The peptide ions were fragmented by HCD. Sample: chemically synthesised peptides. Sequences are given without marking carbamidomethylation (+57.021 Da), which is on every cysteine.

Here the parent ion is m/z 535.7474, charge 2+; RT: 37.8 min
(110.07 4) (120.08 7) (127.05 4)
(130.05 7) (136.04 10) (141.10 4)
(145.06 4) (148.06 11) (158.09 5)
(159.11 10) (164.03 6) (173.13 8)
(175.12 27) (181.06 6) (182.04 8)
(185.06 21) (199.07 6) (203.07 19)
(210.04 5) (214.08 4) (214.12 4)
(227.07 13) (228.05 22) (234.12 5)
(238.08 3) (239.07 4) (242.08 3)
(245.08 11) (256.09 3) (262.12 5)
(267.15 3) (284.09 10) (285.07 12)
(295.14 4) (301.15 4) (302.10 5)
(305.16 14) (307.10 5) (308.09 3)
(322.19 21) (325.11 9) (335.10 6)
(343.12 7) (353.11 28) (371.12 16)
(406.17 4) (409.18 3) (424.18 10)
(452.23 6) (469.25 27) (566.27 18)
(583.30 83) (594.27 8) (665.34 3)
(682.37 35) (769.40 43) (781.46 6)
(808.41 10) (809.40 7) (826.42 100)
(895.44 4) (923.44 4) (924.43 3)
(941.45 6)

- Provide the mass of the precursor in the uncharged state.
  In daltons, 1069.480, from (m/z − 1.00728) × 2.

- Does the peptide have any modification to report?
  No.

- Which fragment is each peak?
  175.12 -> y1 +R | 322.19 -> y2 +F | 469.25 -> y3 +F | 583.30 -> y4 +N | 682.37 -> y5 +V | 769.40 -> y6 +S | 826.42 -> y7 +G | 941.45 -> y8 +D | 245.08 -> b2 +ED | 302.10 -> b3 +G | 158.09 -> y1-17 | 305.16 -> y2-17 | 566.27 -> y4-17 | 665.34 -> y5-17 | 808.41 -> y7-18 | 809.40 -> y7-17 | 923.44 -> y8-18 | 227.07 -> b2-18 | 284.09 -> b3-18 | 371.12 -> b4-18 | 127.05 -> internal GS-18 | 145.06 -> internal GS | 214.12 -> internal VN | 234.12 -> internal NF-28 | 262.12 -> internal NF | 267.15 -> internal FF-28 | 295.14 -> internal FF | 301.15 -> internal SVN | 409.18 -> internal NFF | 120.08 -> F immonium

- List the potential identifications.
  EDGSVNFFR - high

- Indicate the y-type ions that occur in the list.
  y1, y2, y3, y4, y5, y6, y7 and y8.